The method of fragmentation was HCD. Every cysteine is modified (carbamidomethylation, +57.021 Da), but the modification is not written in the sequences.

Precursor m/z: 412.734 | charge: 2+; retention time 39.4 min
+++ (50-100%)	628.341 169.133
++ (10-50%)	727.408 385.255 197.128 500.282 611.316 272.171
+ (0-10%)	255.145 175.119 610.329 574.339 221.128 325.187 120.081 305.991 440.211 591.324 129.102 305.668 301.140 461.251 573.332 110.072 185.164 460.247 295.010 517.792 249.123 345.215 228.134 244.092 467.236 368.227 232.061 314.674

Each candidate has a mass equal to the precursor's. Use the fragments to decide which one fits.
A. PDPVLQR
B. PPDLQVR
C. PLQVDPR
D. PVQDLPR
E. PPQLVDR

Answer: D, PVQDLPR. Per candidate, the matched b and y ions number 2 for A, 2 for B, 3 for C, 10 for D and 2 for E.

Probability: 0.99
Fragment annotation: a2 (169.133); y1 (175.119); b2 (197.128); int. VQ (228.134); int. QD (244.092); y2-NH3 (255.145); y2 (272.171); y5-H2O++ (305.668); y5++ (314.674); b3 (325.187); y3-NH3 (368.227); y3 (385.255); b4 (440.211); y4 (500.282); y5-H2O (610.329); y5-NH3 (611.316); y5 (628.341); y6 (727.408)